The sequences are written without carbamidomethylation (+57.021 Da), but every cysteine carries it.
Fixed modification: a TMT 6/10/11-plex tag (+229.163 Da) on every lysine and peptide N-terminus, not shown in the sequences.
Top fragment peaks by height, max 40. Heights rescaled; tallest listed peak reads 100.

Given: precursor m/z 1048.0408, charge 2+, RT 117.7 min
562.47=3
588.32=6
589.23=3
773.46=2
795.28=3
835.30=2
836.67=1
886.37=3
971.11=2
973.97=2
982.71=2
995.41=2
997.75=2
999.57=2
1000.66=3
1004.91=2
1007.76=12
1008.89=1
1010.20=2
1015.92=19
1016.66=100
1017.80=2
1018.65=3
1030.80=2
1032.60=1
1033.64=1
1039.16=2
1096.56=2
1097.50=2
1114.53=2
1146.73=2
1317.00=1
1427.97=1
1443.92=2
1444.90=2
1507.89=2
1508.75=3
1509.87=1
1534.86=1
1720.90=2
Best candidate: GWDQGLLNM[Oxidation]CIGEK
Confidence: very likely, 90%
PTMs: oxidation on M9
Chemical formula: C85[13C]8H149N21[15N]2O27S2
Calculated mass: 2094.0644 Da
Precursor mass error: +1.3 ppm
Bonds covered: 4 of 13
From protein: peptidylprolyl isomerase (PAPYR_3226, A0ABQ8UN35)
Location: 93-106
Protein's organism: Paratrimastix pyriformis
Observed mass: 2094.067 Da
Fragment ions: 562.47 is y3+ | 588.32 is b3+ | 589.23 is b3+ 13C | 886.37 is b6+ | 999.57 is b7+

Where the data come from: Source species: Paratrimastix pyriformis. The sample: material: cells; tmt channels: differential centrifugation subcellular fractions (LOPIT). The proteins underwent trypsin digestion. Recorded with CID fragmentation (instrument: Orbitrap Fusion). Fragment tolerance: 0.5 m/z.